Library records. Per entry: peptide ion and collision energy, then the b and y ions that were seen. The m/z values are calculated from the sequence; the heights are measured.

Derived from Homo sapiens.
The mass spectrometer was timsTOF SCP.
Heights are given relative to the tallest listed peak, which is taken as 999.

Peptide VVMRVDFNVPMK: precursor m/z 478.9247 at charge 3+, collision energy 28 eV
- 375.206|976 <y3>
- 481.250|987 <b8++>
- 588.317|758 <y5>
- 668.349|999 <y11++>
- 847.449|505 <b7>
- 961.492|735 <b8>
- 1060.561|678 <b9>

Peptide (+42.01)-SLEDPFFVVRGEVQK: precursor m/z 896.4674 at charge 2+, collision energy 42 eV
- 372.177|342 <b3>
- 374.240|805 <y3>
- 487.203|731 <b4>
- 503.282|675 <y4>
- 560.304|999 <y5>
- 584.256|786 <b5>
- 716.405|666 <y6>
- 815.473|833 <y7>
- 914.542|805 <y8>
- 1517.763|453 <b13>

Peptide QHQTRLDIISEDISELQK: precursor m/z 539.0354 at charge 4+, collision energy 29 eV
- 275.171|212 <y2>
- 359.211|462 <y6++>
- 388.255|452 <y3>
- 440.225|410 <b7++>
- 481.245|985 <y8++>
- 496.767|452 <b8++>
- 517.298|259 <y4>
- 553.309|283 <b9++>
- 596.825|556 <b10++>
- 604.330|999 <y5>
- 717.414|467 <y6>
- 718.860|457 <b12++>
- 764.416|311 <b6>
- 832.441|113 <y7>
- 879.443|429 <b7>
- 992.527|226 <b8>

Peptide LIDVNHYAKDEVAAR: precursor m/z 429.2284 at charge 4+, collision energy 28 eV
- 317.193|452 <y3>
- 416.262|517 <y4>
- 511.767|377 <y9++>
- 545.304|125 <y5>
- 585.301|422 <b10++>
- 637.318|999 <y11++>
- 660.331|256 <y6>
- 744.365|442 <y13++>
- 859.463|196 <y8>

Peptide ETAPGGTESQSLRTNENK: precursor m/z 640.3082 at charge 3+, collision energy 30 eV
- 302.135|352 <b3>
- 588.802|867 <y10++>
- 605.289|113 <y5>
- 614.278|528 <b7>
- 703.847|773 <y12++>
- 732.358|666 <y13++>
- 760.869|792 <y14++>
- 761.390|729 <y6>
- 809.395|999 <y15++>
- 844.914|465 <y16++>
- 1176.597|176 <y10>

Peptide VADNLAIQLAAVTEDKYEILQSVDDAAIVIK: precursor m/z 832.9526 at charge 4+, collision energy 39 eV
- 260.197|567 <y2>
- 286.140|602 <b3>
- 359.265|356 <y3>
- 472.349|614 <y4>
- 513.267|999 <b5>
- 543.386|467 <y5>
- 579.822|929 <y11++>
- 584.304|543 <b6>
- 614.424|280 <y6>
- 692.906|648 <y13++>
- 697.388|286 <b7>
- 729.451|485 <y7>
- 825.446|614 <b8>
- 844.477|608 <y8>
- 903.006|497 <y16++>
- 938.531|245 <b9>
- 943.546|508 <y9>
- 960.520|648 <y17++>
- 1009.568|450 <b10>
- 1030.578|257 <y10>
- 1080.605|339 <b11>
- 1086.083|596 <b20++>
- 1158.636|286 <y11>
- 1160.618|315 <y21++>
- 1196.136|631 <y22++>

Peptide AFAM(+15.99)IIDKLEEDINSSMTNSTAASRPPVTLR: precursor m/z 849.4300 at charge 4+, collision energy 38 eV
- 437.185|702 <b4>
- 550.269|515 <b5>
- 628.359|617 <y12++>
- 663.353|539 <b6>
- 685.381|913 <y13++>
- 735.905|609 <y14++>
- 753.381|890 <b13++>
- 801.425|765 <y15++>
- 810.403|546 <b14++>
- 844.941|890 <y16++>
- 853.919|687 <b15++>
- 888.457|898 <y17++>
- 906.475|609 <b8>
- 945.479|624 <y18++>
- 1002.021|999 <y19++>
- 1019.559|765 <b9>
- 1059.534|421 <y20++>

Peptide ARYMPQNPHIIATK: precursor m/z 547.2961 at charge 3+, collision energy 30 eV
- 310.155|590 <b5++>
- 319.198|385 <y3>
- 374.184|554 <b6++>
- 391.209|626 <b3>
- 431.205|120 <b7++>
- 432.282|433 <y4>
- 522.249|584 <b4>
- 545.366|566 <y5>
- 548.261|54 <b9++>
- 559.819|999 <y10++>
- 604.803|481 <b10++>
- 661.345|608 <b11++>
- 747.361|343 <b6>
- 747.388|144 <b13++>
- 779.477|361 <y7>
- 861.404|193 <b7>